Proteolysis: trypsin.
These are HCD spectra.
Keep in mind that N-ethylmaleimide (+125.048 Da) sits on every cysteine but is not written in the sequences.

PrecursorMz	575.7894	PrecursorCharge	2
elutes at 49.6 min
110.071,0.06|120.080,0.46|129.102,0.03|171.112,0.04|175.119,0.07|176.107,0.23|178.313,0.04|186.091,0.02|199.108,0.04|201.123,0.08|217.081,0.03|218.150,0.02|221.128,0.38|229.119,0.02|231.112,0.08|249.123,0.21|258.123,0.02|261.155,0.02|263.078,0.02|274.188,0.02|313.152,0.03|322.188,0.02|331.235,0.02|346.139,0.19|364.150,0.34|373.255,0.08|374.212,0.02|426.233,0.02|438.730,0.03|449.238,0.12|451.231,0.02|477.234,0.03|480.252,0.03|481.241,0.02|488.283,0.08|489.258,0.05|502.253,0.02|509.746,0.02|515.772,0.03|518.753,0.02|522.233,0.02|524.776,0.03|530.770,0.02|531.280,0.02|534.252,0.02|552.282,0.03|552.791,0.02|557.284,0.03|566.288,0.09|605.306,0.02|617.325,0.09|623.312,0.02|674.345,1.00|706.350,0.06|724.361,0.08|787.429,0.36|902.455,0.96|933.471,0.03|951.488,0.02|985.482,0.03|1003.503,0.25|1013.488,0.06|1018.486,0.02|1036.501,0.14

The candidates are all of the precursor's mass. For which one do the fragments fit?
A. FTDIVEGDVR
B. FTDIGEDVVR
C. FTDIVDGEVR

B (FTDIGEDVVR). For the b and y ions, the match counts are 10 for A, 14 for B and 10 for C.

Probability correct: 99%
Peak identities: y1 = 175.12, y2 = 274.19, y3 = 373.26, y4 = 488.28, y5 = 617.33, y6 = 674.35, y7 = 787.43, y8 = 902.46, y9 = 1003.50, y9 2+ = 502.25, b2 = 249.12, b3 = 364.15, b4 = 477.23, b5 = 534.25, b2-H2O = 231.11, b3-H2O = 346.14, a2 = 221.13, a4 = 449.24, int IG = 171.11, int DI-CO = 201.12, int TD = 217.08, int DI = 229.12, F immonium = 120.08